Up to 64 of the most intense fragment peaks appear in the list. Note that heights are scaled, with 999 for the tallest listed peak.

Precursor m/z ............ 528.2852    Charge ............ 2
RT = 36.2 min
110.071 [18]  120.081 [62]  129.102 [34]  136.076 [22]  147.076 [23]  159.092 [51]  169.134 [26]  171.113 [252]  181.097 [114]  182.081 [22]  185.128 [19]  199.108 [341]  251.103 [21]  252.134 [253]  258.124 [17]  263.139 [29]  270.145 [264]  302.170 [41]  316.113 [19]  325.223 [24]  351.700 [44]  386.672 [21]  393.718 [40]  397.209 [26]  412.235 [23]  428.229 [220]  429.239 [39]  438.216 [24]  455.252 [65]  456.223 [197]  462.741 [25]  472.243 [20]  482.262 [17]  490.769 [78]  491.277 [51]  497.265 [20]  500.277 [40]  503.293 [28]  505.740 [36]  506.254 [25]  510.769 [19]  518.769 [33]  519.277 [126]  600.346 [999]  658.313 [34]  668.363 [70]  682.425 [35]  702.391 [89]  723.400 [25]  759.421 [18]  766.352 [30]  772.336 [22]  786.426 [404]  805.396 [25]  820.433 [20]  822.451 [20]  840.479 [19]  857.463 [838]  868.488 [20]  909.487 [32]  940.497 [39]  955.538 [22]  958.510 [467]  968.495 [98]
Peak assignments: 600.346: y6, 857.463: y8, 958.510: y9, 786.426: y7, 199.108: b2, 270.145: b3, 252.134: b3-H2O, 171.113: a2, 428.229: a4, 456.223: b4, 519.277: parent-H2O 2+, 181.097: b2-H2O, 490.769: b9 2+, 455.252: b8 2+, 159.092: immonium W, 393.718: y7 2+, 429.239: y8 2+, 940.497: y9-H2O, 909.487: b8, 503.293: y5, 438.216: b4-H2O, 147.076: y2, 258.124: int AW
Putative peptide: PTAWPRLSAG, secure, 99%
Formula: C48H74N14O13
Monoisotopic mass: 1054.5560 Da
Mass error: -0.1 ppm
Explained intensity: 79%
Stretches of unproven order: R6-S8

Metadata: Fragment ions were generated by HCD. Material: synthetic peptides.